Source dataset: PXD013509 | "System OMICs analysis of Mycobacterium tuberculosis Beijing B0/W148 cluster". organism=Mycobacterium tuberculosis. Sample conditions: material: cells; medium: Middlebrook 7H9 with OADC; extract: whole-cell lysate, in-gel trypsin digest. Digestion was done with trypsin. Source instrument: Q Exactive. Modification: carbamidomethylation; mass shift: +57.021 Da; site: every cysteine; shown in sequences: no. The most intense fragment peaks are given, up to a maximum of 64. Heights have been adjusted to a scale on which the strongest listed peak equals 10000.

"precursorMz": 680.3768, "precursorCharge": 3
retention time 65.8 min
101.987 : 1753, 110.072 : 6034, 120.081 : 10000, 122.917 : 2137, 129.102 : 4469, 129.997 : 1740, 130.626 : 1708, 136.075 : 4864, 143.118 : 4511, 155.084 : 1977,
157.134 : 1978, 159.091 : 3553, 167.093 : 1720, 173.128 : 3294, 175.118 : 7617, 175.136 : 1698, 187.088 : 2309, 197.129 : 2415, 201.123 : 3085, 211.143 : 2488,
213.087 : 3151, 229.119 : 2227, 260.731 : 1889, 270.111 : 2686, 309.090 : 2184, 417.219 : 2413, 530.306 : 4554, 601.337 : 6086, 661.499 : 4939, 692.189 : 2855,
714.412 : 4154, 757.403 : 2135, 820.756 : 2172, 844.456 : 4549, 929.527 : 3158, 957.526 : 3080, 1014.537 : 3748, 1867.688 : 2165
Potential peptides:
- RPWLAGYLGPDVLALNQR (0.90)
Chemical formula: C94H147N27O24; Monoisotopic mass: 2038.1112 Da; Mass error: -1.3 ppm; Cleavages seen: 8 of 17; Measured neutral mass: 2038.109 Da; Order taken from the database: R1-Y7, P10-V12, N16-Q17
What each peak is: Y immonium 136.075; W immonium 159.091; y1 175.118; y3 417.219; y4 530.306; y5 601.337; y6 714.412; b7 844.456; a8 929.527; b8 957.526; b9 1014.537